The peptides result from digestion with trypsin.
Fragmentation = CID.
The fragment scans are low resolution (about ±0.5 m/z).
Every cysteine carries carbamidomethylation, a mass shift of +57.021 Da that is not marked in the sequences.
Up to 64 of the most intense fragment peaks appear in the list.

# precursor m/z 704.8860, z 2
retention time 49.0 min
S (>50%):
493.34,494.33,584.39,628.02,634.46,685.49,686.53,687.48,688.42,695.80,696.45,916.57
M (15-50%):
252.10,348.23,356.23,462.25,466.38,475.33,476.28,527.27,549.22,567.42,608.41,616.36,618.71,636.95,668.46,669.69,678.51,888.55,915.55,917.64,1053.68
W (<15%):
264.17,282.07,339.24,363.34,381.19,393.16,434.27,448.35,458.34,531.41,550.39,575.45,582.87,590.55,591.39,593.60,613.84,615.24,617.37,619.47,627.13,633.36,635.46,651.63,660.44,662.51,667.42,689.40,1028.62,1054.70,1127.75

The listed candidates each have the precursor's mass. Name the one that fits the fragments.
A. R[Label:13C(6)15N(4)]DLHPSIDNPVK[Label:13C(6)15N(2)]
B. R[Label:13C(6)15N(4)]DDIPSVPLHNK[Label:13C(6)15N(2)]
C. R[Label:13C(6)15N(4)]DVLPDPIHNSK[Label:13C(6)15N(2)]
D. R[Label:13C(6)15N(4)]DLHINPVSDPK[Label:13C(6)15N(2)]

C
Match counts for b and y ions: 3 for A, 4 for B, 15 for C and 4 for D.

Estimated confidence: 99%
Interpreted peaks: {"b8": 916.57, "p-H2O++": 695.80, "y4": 493.34, "b11++": 628.02, "b10++": 584.39, "b9": 1053.68, "b4-H2O or y4-NH3": 476.28, "y8": 915.55, "y3": 356.23, "y4-H2O": 475.33, "b8 13C": 917.64, "a4": 466.38, "b9 13C": 1054.70, "b2": 282.07, "y3-NH3": 339.24, "y8++": 458.34, "b2-H2O": 264.17, "b3-H2O": 363.34, "y9": 1028.62, "y10": 1127.75, "b3": 381.19, "b5": 591.39}